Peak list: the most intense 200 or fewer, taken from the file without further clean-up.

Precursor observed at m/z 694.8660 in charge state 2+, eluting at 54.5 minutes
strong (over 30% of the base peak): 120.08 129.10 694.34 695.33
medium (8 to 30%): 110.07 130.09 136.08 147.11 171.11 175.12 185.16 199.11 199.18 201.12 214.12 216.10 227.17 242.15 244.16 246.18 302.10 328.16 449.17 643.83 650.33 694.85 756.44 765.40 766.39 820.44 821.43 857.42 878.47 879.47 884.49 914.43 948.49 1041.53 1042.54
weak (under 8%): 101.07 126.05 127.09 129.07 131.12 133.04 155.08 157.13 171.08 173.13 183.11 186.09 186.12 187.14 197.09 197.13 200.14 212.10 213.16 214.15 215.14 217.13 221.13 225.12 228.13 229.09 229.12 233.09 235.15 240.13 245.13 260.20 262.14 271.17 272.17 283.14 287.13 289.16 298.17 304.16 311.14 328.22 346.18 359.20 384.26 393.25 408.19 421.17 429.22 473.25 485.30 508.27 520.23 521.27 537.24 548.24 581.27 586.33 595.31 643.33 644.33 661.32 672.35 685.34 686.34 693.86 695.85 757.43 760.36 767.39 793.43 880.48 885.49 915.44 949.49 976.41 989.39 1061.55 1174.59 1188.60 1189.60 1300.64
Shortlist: {"VNNLQGILNTM(+15.99)R": "fairly confident, 90%"}
Molecular formula: C57H101N19O19S
Calculated mass: 1387.7242 Da
Error: -4.8 ppm
Share of listed intensity explained: 15%
Source protein: Leucine-rich PPR motif-containing protein, mitochondrial (A0A7M7LV84)
Protein positions: 441-452
Observed mass: 1387.717 Da
Residues the ladder does not order: V1-N2, G6-I7, N9-M11
Matched peaks:
y1	175.12
y4	537.24
y5	650.33
y7	820.44
y8	948.49
b2	214.12
b3	328.16
y5-64	586.33
y7-64	756.44
y8-64	884.49
b2-17	197.09
b3-17	311.14
a2	186.12
immonium Q	101.07
y8 iso1	949.49
Probable co-eluting peptide: TPFYLGKFEER (2+), giving b2 199.11, y2 304.16, b3 346.18, y7 878.47, y8 1041.53, y9 1188.60

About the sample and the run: Derived from Nasonia vitripennis. Protein digestion was performed with trypsin. The experiment used Q Exactive HF as its mass spectrometer.